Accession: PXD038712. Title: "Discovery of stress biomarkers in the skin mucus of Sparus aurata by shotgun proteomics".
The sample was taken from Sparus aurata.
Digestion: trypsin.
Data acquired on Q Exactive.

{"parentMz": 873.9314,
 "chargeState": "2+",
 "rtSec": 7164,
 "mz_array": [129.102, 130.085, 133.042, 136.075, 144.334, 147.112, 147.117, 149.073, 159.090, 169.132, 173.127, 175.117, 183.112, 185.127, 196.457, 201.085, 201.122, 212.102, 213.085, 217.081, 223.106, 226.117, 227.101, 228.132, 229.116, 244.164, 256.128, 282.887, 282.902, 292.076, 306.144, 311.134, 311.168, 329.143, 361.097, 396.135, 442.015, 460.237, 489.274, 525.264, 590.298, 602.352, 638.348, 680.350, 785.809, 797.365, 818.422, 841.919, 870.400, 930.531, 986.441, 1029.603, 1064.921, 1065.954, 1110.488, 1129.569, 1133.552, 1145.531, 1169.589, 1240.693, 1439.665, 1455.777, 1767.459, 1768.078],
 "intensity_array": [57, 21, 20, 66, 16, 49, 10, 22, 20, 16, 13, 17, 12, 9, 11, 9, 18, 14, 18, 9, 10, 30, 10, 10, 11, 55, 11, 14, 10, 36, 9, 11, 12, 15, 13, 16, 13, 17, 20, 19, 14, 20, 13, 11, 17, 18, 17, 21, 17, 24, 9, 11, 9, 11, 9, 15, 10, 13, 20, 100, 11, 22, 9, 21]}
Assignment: MC(+57.02)SQPNVSQLLSNIR [confident]
Mods: carbamidomethylation on C2; Calculated mass: 1745.8553 Da; Precursor mass error: -4.0 ppm; Share of listed intensity explained: 24%; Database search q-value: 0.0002; Measured neutral mass: 1745.848 Da
Marked peaks: {"y(1)": 175.12, "y(4)": 489.27, "y(5)": 602.35, "y(8)": 930.53, "y(9)": 1029.60, "y(11)": 1240.69, "y(13)": 1455.78, "b(2)": 292.08, "b(3)-H2O": 361.10, "internal-PNV": 311.17, "C(cam) immonium": 133.04}